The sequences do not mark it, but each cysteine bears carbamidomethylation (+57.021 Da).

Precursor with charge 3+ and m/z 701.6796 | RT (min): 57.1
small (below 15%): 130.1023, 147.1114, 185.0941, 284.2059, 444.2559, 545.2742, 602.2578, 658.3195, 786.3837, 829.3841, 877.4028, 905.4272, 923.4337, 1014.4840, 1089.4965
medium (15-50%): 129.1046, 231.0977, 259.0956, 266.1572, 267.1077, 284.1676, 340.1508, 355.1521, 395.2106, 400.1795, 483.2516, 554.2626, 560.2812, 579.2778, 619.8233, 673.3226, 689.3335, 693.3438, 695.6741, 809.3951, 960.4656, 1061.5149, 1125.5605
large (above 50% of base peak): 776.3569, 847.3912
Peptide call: EEVKPQETTTLASEFEHK 99%
PTMs: none; Monoisotopic mass: 2102.0168 Da; Error: +0.1 ppm; Share of listed intensity explained: 67%; Backbone bonds with an ion: 10 of 17; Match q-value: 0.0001
Peak annotations:
mz,ion
147.1114,y1
231.0977,a2
259.0956,b2
267.1077,internal EH
284.1676,y2
340.1508,b3-H2O
395.2106,y3-H2O
483.2516,internal KPQE
560.2812,y4
619.8233,b11-H2O^2
689.3335,y5
693.3438,b6-H2O
695.6741,p-H2O^3
776.3569,y6
809.3951,y14^2
829.3841,y7-H2O
847.3912,y7
923.4337,b8-H2O
960.4656,y8
1061.5149,y9
1125.5605,b10-H2O

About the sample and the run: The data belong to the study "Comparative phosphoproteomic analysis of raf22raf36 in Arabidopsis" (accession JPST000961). The sample originates from Arabidopsis thaliana. Enzyme: trypsin. Spectrometer: TripleTOF 5600.